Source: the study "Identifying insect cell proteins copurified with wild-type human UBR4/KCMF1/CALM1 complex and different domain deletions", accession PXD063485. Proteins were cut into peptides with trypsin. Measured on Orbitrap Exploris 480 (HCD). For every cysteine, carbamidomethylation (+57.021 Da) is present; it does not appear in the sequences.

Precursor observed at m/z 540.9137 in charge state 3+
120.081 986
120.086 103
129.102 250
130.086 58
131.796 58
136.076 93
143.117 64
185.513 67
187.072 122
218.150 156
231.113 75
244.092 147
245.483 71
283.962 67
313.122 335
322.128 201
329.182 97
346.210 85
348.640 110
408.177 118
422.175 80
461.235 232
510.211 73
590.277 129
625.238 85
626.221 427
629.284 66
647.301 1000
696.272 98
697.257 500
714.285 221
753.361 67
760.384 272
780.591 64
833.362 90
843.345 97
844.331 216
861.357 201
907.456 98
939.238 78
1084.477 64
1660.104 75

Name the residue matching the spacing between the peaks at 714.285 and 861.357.
A residue mass of 147.068, that of phenylalanine (F), matches the observed gap of 147.072.

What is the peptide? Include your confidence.
1. QFDHDAFLGEDQAK (confidence 0.99)

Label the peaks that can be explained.
| m/z | ion |
|---|---|
| 218.150 | y2 |
| 346.210 | y3 |
| 461.235 | y4 |
| 590.277 | y5 |
| 647.301 | y6 |
| 760.384 | y7 |
| 907.456 | y8 |
| 322.128 | b5++ |
| 714.285 | b6 |
| 861.357 | b7 |
| 129.102 | y1-H2O |
| 130.086 | y1-NH3 |
| 329.182 | y3-NH3 |
| 629.284 | y6-H2O |
| 510.211 | b4-H2O |
| 625.238 | b5-H2O |
| 626.221 | b5-NH3 |
| 313.122 | b5-H2O++ |
| 696.272 | b6-H2O |
| 697.257 | b6-NH3 |
| 348.640 | b6-H2O++ |
| 843.345 | b7-H2O |
| 844.331 | b7-NH3 |
| 422.175 | b7-H2O++ |
| 833.362 | a7 |
| 187.072 | int(DA) |
| 244.092 | int(DQ) |
| 120.081 | immonium F |

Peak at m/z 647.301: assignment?
The peak at m/z 647.301 is the ion y6, which here means the last 6 residues (GEDQAK), charge 1+.

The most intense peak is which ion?
m/z: 647.301 | Ion: y6 | Description: the last 6 residues (GEDQAK), charge 1+